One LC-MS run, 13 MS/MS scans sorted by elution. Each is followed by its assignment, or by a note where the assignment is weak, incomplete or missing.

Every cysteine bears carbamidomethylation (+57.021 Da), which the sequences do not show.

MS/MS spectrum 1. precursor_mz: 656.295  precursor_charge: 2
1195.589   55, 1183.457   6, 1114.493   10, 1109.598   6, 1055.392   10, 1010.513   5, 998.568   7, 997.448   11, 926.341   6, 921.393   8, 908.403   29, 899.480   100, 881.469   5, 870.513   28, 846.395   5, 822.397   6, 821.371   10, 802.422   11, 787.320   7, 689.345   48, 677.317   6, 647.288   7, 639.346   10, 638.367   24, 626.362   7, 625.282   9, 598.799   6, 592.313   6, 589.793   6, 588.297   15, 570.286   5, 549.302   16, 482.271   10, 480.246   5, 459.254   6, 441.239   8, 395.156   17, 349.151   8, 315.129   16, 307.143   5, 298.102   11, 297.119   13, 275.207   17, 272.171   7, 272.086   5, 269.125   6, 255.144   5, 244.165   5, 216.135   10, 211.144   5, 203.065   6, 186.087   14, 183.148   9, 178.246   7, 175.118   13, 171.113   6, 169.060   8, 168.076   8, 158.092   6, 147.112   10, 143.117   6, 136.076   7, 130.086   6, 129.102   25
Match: SDSLSGSGETTNR at M+1
Match probability: 0.90
Competing matches: none in contention
Peak assignments: 158.092 y1-NH3 | 175.118 y1 | 203.065 b2 | 272.086 b3-H2O | 677.317 y6 | 821.371 y8 | 908.403 y9

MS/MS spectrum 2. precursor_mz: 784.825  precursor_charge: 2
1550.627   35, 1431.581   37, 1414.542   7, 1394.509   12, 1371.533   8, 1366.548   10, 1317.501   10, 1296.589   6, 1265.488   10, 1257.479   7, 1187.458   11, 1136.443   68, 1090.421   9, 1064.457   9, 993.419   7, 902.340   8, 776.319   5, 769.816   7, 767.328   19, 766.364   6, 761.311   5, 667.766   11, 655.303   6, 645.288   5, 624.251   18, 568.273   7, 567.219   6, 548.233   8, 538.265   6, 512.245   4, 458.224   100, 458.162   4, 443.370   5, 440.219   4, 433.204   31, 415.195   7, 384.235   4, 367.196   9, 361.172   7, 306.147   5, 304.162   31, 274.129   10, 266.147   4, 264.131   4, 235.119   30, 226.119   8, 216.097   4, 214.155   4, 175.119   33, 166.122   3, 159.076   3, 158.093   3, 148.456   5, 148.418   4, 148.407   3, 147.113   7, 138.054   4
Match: HPSPPPCPEDEER and a sodium ion in place of a proton (+21.982 Da), position not fixed by the fragments
Match probability: 0.90
Competing matches: none in contention
Peak assignments: 158.093 y1-NH3 | 175.119 y1 | 235.119 b2 | 304.162 y2 | 415.195 y3-H2O | 433.204 y3 | 548.233 y4 | 567.219 y9-NH3++ | 624.251 y10++ | 667.766 y11++ | 776.319 p-NH3++ | 1136.443 b10 | 1265.488 b11 | 1317.501 y11-NH3 | 1414.542 y12-NH3 | 1431.581 y12

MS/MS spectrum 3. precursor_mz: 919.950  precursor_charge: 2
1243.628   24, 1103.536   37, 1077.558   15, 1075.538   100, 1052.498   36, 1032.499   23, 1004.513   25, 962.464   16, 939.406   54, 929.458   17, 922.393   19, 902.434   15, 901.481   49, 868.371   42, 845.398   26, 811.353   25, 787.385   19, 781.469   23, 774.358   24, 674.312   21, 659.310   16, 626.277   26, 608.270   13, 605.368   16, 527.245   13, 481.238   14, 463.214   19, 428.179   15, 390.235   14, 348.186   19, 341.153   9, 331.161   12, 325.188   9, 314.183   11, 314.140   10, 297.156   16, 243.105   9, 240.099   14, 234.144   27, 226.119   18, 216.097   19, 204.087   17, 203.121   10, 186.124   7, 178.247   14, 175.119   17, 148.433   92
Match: KNSN[+0.9840]TQIIAGGQYDNSK
Match probability: 0.65
Competing matches: KN[+0.9840]SNTQIIAGGQYDNSK, probability 0.20; KNSNTQ[+0.9840]IIAGGQYDNSK, probability 0.05
Peak assignments (best match): 226.119 b2-NH3 | 234.144 y2 | 331.161 y3-NH3 | 348.186 y3 | 428.179 b4-NH3 | 463.214 y4 | 608.270 y5-H2O | 626.277 y5 | 674.312 b6 | 787.385 b7 | 811.353 y7 | 868.371 y8 | 922.393 y9-NH3 | 939.406 y9 | 1052.498 y10

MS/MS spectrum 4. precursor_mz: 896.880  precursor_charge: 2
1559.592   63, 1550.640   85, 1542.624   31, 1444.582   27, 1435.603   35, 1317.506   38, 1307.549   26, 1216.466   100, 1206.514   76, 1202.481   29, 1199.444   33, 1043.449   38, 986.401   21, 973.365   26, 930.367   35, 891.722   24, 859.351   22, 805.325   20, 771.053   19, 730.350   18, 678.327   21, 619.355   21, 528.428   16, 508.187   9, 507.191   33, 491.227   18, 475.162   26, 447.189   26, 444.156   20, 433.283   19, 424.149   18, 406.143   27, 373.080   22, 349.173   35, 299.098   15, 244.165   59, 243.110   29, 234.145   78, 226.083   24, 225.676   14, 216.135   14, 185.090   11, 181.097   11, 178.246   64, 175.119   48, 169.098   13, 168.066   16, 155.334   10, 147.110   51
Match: NQDTQYLESDVEDSK plus a sodium ion in place of a proton (+21.982 Da), site not determined
Match probability: 0.90
Competing matches: none in contention
Peak assignments: 147.110 y1 | 216.135 y2-H2O | 226.083 b2-NH3 | 234.145 y2 | 243.110 b2 | 349.173 y3 | 930.367 y8 | 1043.449 y9 | 1199.444 b10-NH3 | 1206.514 y10 | 1216.466 b10 | 1435.603 y12 | 1444.582 b12 | 1550.640 y13 | 1559.592 b13

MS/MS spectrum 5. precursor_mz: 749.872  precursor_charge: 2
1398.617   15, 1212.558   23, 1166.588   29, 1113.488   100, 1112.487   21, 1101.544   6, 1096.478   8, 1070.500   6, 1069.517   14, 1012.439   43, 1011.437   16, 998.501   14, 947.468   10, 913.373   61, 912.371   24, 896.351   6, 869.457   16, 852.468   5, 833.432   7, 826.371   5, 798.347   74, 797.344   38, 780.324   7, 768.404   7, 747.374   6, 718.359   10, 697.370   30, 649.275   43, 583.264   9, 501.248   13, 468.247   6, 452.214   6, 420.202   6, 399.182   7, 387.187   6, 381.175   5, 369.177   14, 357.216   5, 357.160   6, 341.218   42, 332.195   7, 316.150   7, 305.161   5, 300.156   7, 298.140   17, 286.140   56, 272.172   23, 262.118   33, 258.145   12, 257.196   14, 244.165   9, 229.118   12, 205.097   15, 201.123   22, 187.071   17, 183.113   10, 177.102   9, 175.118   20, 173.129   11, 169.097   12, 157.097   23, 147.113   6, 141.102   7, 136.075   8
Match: GFGAPAETAPVCPPK
Match probability: 0.99
Competing matches: none in contention
Peak assignments: 147.113 y1 | 177.102 a2 | 205.097 b2 | 244.165 y2 | 262.118 b3 | 298.140 int PAE | 341.218 y3 | 357.160 int PVC | 369.177 int APAE | 501.248 b6 | 697.370 y6 | 768.404 y7 | 869.457 y8 | 998.501 b11 | 1166.588 y11

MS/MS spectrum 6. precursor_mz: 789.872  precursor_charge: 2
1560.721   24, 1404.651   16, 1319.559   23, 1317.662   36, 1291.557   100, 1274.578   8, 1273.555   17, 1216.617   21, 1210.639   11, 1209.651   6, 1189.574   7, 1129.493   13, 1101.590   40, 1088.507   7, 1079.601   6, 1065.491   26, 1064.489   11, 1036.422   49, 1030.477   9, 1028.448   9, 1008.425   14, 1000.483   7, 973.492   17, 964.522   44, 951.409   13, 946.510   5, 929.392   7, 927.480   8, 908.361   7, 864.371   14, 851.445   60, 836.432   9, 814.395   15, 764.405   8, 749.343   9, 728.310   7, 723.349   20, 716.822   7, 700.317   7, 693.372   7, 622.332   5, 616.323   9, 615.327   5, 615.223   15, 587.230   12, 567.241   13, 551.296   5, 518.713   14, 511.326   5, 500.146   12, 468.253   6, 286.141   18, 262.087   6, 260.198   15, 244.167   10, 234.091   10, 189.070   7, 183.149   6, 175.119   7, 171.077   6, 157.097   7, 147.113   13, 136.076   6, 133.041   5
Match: unidentified

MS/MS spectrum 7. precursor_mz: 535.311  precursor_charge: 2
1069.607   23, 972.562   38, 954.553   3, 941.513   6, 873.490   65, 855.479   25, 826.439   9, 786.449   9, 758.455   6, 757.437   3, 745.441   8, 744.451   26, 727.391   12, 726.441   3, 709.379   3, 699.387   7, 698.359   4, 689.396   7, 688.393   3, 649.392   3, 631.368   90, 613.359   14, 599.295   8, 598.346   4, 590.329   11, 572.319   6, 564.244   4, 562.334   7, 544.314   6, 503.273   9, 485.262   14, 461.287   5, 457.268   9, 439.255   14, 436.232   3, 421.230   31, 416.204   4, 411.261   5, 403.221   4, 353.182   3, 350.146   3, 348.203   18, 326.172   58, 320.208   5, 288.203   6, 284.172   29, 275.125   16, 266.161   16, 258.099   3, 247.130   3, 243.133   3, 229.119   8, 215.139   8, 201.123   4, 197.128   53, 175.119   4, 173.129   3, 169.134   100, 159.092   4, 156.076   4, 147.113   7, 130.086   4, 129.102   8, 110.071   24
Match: PVELPLHHK
Match probability: 0.99
Competing matches: none in contention
Peak assignments: 110.071 imm H | 129.102 y1-H2O | 130.086 y1-NH3 | 147.113 y1 | 169.134 a2 | 197.128 b2 | 201.123 int VE-CO | 215.139 int EL-CO | 229.119 int VE | 243.133 int EL | 247.130 int HH-CO | 266.161 y2-H2O | 275.125 int HH | 284.172 y2 | 326.172 b3 | 348.203 int PLH | 403.221 y3-H2O | 411.261 a4 | 421.230 y3 | 439.255 b4 | 461.287 int LPLH | 485.262 int PLHH | 631.368 y5 | 649.392 b6 | 744.451 y6 | 758.455 a7 | 786.449 b7 | 855.479 y7-H2O | 873.490 y7 | 954.553 y8-H2O | 972.562 y8

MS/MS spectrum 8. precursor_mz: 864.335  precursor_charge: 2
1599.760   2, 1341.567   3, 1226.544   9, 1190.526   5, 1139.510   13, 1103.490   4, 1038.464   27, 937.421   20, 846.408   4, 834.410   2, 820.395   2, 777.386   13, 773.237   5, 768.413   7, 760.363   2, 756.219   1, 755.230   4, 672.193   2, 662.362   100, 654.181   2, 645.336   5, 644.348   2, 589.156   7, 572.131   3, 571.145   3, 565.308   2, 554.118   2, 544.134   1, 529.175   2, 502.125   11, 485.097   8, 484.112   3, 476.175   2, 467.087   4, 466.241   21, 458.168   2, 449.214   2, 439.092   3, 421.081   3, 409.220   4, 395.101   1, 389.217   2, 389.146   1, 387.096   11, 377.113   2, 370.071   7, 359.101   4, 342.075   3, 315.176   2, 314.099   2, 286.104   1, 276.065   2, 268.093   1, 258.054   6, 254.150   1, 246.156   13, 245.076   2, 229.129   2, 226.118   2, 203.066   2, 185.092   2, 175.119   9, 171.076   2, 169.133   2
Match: CN[-17.0265]EDSTTCDPVGYAR
Match probability: 0.75
Competing matches: none in contention
Peak assignments: 175.119 y1 | 203.066 int DS | 229.129 y2-NH3 | 245.076 int ED | 246.156 y2 | 254.150 int PVG | 258.054 b2 | 276.065 int CD | 359.101 a3 | 370.071 b3-NH3 | 377.113 int TCD | 387.096 b3 | 409.220 y3 | 449.214 y4-NH3 | 466.241 y4 | 484.112 b4-H2O | 485.097 b4-NH3 | 502.125 b4 | 565.308 y5 | 571.145 b5-H2O | 572.131 b5-NH3 | 589.156 b5 | 645.336 y6-NH3 | 662.362 y6 | 672.193 b6-H2O | 760.363 y7-NH3 | 773.237 b7-H2O | 777.386 y7 | 937.421 y8 | 1038.464 y9 | 1139.510 y10 | 1226.544 y11 | 1341.567 y12

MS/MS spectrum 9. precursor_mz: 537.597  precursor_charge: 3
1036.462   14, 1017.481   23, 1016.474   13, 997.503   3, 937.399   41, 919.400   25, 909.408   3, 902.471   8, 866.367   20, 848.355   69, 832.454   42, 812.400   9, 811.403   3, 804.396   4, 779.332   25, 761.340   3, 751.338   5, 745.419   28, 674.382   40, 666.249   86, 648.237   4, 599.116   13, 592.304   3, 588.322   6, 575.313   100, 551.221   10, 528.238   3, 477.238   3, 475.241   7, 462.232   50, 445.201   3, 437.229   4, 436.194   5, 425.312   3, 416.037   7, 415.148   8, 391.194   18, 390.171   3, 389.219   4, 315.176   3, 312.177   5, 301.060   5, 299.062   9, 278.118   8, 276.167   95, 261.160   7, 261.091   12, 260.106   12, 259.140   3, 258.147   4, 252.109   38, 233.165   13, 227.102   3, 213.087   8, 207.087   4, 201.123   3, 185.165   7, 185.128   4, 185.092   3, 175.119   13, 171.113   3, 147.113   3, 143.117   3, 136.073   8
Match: no reliable match

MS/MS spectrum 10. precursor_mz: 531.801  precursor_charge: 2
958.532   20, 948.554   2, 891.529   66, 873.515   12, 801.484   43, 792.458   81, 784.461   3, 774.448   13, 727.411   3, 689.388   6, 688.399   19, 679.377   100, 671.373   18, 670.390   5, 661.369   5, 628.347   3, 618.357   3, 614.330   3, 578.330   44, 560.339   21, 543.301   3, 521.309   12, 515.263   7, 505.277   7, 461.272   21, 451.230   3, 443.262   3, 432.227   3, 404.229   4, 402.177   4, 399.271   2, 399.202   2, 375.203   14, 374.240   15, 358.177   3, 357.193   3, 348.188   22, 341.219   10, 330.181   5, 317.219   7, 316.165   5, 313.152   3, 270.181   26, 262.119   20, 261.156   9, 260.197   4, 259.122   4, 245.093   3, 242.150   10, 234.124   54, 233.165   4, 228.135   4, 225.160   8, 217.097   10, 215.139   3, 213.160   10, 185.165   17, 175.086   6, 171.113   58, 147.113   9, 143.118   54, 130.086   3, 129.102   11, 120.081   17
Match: NFLQVLSNK
Match probability: 0.75
Competing matches: none in contention
Peak assignments: 120.081 imm F | 129.102 y1-H2O | 130.086 y1-NH3 | 147.113 y1 | 234.124 a2 | 245.093 b2-NH3 | 261.156 y2 | 262.119 b2 | 330.181 y3-H2O | 341.219 int LQV | 348.188 y3 | 357.193 b3-H2O | 358.177 b3-NH3 | 375.203 b3 | 443.262 y4-H2O | 461.272 y4 | 560.339 y5 | 670.390 y6-H2O | 671.373 y6-NH3 | 688.399 y6 | 784.461 y7-NH3 | 801.484 y7 | 948.554 y8

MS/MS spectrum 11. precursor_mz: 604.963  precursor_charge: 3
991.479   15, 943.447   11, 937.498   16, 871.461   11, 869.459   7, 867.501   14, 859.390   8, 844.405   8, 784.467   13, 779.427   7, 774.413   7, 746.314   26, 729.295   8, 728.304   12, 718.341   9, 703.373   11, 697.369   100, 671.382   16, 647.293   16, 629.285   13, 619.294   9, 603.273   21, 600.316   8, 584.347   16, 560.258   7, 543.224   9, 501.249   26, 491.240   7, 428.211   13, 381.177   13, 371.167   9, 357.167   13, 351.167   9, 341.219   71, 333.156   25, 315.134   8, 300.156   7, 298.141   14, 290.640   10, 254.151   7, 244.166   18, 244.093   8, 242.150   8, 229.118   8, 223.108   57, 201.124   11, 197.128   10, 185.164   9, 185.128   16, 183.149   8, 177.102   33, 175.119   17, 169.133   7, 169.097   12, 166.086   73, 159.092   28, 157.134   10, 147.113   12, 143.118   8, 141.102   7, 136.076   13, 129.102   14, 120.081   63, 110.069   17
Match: AGWGFGAPAETAPVCPPK
Match probability: 0.90
Competing matches: none in contention
Peak assignments: 120.081 imm F | 129.102 y1-H2O | 147.113 y1 | 159.092 imm W | 244.166 y2 | 298.141 int PAE | 333.156 int GFGA | 341.219 y3 | 491.240 y9-NH3++ | 501.249 y4 | 600.316 y5 | 619.294 a7 | 629.285 b7-H2O | 647.293 b7 | 697.369 y6 | 869.459 y8

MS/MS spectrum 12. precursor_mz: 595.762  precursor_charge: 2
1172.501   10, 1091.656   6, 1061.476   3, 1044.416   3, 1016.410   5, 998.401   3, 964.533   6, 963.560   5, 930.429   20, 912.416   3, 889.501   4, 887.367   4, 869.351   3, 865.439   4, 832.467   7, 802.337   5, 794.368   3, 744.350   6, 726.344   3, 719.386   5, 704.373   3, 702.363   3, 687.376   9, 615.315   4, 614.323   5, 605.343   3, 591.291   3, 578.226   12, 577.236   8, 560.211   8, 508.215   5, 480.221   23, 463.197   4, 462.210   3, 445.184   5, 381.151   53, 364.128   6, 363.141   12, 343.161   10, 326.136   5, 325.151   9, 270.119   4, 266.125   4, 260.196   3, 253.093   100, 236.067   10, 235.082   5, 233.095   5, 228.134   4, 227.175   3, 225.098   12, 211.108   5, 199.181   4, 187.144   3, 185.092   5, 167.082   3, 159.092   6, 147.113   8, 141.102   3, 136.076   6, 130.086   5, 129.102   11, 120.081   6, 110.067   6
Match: EMWEIGFEK and a sodium ion in place of a proton (+21.982 Da), position not fixed by the fragments
Match probability: 0.40
Competing matches: none in contention
Peak assignments: 120.081 imm F | 129.102 y1-H2O | 130.086 y1-NH3 | 147.113 y1 | 159.092 imm W | 233.095 a2 | 615.315 y5 | 726.344 y6-H2O | 744.350 y6 | 912.416 y7-H2O | 930.429 y7 | 1016.410 a8 | 1044.416 b8 | 1061.476 y8

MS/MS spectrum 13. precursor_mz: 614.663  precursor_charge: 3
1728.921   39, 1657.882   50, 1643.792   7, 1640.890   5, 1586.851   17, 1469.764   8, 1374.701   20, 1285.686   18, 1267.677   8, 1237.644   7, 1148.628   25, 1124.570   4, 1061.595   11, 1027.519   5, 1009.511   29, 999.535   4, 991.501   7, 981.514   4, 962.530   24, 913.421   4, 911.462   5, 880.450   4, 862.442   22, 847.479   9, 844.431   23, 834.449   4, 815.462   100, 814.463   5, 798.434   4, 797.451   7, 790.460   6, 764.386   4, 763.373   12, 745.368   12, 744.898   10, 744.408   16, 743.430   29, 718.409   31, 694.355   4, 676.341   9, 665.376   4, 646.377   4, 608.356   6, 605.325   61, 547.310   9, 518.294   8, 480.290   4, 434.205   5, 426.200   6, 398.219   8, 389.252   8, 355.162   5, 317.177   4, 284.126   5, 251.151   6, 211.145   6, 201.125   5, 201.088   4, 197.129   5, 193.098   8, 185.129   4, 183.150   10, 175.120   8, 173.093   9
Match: unknown

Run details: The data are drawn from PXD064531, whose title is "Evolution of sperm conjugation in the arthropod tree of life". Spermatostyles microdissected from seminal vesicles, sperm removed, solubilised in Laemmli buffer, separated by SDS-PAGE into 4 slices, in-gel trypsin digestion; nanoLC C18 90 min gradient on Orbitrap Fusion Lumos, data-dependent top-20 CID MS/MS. Conditions of this sample: organism: Cuerna striata; material: spermatostyles (pooled from several males); extract: SDS-PAGE gel slice, in-gel tryptic digest; fraction: gel slice 2. Peptides were generated by digestion with trypsin. The instrument used was Orbitrap Fusion Lumos.